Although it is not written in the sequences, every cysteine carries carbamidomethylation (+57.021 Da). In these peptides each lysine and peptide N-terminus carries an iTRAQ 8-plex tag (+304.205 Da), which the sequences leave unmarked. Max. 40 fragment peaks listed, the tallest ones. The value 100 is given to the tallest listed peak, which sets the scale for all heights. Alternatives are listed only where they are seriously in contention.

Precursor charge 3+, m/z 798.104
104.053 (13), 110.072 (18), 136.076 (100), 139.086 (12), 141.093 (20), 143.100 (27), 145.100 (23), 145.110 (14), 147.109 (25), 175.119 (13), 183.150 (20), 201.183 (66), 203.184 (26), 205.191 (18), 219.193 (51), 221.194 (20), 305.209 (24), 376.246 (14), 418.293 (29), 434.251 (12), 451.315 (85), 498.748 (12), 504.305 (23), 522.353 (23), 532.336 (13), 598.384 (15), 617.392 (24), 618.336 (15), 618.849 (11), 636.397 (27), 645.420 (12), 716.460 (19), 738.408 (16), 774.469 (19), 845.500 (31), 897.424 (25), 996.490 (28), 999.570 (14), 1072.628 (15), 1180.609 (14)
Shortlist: {"TFGGAPGFPLGSPLSSPVFPR": "60%"}
Peak assignments: y1 = 175.119; y9 = 999.570; b5 = 738.408

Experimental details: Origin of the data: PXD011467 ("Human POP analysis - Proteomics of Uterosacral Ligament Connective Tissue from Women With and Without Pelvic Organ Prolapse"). The analysed material came from Homo sapiens. Sample details: material: uterosacral ligament connective tissue. Peptides were produced with trypsin as the protease. Spectra from Q Exactive.